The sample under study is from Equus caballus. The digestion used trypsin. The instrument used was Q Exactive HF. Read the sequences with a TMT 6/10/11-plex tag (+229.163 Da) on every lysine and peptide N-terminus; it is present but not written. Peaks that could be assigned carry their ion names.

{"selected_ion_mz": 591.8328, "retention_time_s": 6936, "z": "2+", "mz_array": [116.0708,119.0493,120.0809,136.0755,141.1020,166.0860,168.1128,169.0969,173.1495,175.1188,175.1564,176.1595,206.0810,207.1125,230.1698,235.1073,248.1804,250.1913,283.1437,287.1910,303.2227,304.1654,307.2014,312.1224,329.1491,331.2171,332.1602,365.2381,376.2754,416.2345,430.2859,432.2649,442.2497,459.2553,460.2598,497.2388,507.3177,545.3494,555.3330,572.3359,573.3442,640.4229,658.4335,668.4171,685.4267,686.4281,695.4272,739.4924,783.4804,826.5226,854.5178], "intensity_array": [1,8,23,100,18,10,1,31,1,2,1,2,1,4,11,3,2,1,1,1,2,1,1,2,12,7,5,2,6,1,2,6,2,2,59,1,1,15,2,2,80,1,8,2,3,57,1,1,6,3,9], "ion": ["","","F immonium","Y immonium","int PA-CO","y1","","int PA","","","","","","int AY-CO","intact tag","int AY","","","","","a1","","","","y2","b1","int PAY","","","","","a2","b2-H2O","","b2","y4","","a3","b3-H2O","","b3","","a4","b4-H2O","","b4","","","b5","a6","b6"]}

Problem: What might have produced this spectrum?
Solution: TELIPAYF (confidence 0.99)

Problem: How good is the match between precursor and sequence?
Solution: Since the calculated m/z is 591.8340, the error works out to -2.1 ppm.